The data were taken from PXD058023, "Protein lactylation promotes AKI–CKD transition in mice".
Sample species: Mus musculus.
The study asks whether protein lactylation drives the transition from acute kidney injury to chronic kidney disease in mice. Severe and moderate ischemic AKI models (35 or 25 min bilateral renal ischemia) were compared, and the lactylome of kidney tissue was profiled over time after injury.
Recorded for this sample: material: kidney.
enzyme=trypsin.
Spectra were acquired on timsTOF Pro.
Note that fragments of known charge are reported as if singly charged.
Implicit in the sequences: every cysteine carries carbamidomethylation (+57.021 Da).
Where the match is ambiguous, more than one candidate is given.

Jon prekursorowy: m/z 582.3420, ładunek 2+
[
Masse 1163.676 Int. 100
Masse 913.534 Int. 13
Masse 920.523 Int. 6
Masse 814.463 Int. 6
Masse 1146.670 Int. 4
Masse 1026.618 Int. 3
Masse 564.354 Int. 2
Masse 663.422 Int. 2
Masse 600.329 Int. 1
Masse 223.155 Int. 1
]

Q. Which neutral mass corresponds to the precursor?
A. 1162.669 Da = 2 × (m/z − 1.00728).

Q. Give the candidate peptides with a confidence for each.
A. {"HLVK[hydroxyisobutyryl]VQEPK": 0.90}

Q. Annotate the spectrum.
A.
y5 600.329
y6 +K[hydroxyisobutyryl] 814.463
y7 +V 913.534
y8 +L 1026.618
b4 564.354
b5 +V 663.422
b7 +QE 920.523
a2 223.155
p 1163.676

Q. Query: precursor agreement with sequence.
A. The mass error is -1.3 ppm, as the calculated m/z is 582.3428.

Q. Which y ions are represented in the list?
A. y5, y6, y7 and y8.